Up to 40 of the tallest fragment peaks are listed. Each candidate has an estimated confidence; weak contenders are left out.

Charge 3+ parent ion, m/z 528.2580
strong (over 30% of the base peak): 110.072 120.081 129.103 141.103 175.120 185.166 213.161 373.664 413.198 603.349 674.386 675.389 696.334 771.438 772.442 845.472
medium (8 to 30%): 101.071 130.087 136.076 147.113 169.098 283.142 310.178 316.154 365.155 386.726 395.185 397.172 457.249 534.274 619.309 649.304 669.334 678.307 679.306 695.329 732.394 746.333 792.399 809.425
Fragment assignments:
y1: 147.11
y2: 310.18
y3: 457.25
b5: 534.27
b6: 649.30
y1-H2O: 129.10
y1-NH3: 130.09
y5-NH3: 669.33
b6-H2O++: 316.15
imm Q: 101.07
imm F: 120.08
imm Y: 136.08
Proposed peptides:
- KFSGNDTFQTFYK, 0.90
Modified residues: none; Calculated monoisotopic mass: 1581.7464 Da; Explained intensity: 24%; Cleavages seen: 5 of 12; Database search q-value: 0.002; Organism: Saccharomyces cerevisiae; Observed mass: 1581.752 Da; Peptide ends: one end was not made by the enzyme; Residues the ladder does not order: K1-N5, T7-T10

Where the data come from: Derived from Saccharomyces cerevisiae. Sample conditions: material: mitochondria; genotype: fmp40 deletion; method: Orbitrap Exploris 480, DDA positive mode. Digestion enzyme: trypsin. Fragmentation was carried out by HCD.